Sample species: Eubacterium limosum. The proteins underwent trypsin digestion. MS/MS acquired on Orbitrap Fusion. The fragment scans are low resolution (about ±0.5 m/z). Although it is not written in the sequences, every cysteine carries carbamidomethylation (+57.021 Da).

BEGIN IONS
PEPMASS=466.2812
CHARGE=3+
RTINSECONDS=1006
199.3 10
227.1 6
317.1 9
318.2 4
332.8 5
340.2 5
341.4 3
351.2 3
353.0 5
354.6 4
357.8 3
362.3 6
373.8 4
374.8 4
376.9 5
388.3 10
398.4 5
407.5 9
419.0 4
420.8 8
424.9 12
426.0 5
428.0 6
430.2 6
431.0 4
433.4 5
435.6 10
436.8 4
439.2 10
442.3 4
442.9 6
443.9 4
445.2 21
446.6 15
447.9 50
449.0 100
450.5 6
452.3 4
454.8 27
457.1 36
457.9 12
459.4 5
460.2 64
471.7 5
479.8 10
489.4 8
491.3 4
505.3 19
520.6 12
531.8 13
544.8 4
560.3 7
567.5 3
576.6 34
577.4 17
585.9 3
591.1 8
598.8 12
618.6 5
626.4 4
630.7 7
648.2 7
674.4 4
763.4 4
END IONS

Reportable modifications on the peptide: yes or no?
No modification to report.

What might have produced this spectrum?
#1 ILIVGGVAGGATAAAR (very high, 99%)

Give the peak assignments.
a2+ 199.3
b2+ 227.1
y3+ 317.1
b3+ 340.2
y4+ 388.3
b4+ 439.2
b11++ 454.8
p-H2O+++ 460.2
y12++ 479.8
y5+ 489.4
b12++ 505.3
b13-H2O++ 531.8
y6+ 560.3
b14++ 576.6
y8+ 674.4